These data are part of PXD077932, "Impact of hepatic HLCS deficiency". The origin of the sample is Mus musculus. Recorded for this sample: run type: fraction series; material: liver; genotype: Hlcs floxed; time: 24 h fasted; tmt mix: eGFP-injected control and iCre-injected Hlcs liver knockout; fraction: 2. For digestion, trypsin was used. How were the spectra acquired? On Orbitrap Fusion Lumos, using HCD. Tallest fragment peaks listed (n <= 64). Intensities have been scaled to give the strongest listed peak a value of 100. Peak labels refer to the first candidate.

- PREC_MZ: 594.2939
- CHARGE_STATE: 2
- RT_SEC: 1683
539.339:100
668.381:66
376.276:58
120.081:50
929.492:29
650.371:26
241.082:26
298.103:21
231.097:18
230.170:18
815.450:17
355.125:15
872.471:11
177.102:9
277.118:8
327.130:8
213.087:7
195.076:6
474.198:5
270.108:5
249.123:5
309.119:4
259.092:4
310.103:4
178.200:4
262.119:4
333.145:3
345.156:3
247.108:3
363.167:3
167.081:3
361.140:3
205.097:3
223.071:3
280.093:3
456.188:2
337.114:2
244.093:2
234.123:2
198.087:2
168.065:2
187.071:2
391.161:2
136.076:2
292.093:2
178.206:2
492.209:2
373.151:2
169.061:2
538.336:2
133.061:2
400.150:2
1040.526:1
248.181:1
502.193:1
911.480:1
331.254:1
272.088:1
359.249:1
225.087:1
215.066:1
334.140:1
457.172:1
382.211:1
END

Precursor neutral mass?
The neutral mass is 1186.573 Da, from (m/z − 1.00728) × 2.

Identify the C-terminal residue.
Lysine, i.e. K.

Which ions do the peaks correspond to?
y1 +K[+229.1629] at 376.276; y2 +Y at 539.339; y3 +E at 668.381; y4 +F at 815.450; y5 +G at 872.471; y6 +G at 929.492; b2 +EE at 259.092; y1-17 at 359.249; y3-18 at 650.371; y6-18 at 911.480; y7-18 at 1040.526; b2-18 at 241.082; b3-18 at 298.103; b4-18 at 355.125; b5-18 at 502.193; a2 at 231.097; int(EG-18) at 169.061; int(GF-28) at 177.102; int(EG) at 187.071; int(GF) at 205.097; int(EGG) at 244.093; int(FE-28) at 249.123; int(GGF) at 262.119; int(FE) at 277.118; int(GFE) at 334.140; int(EGGF) at 391.161; immonium F at 120.081; immonium Y at 136.076; tag ion at 230.170

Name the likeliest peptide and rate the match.
1) EEGGFEYK[+229.1629] - very high, 99%

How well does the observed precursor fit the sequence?
Computed m/z 594.2927, giving +2.0 ppm error.

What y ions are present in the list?
y1, y2, y3, y4, y5 and y6.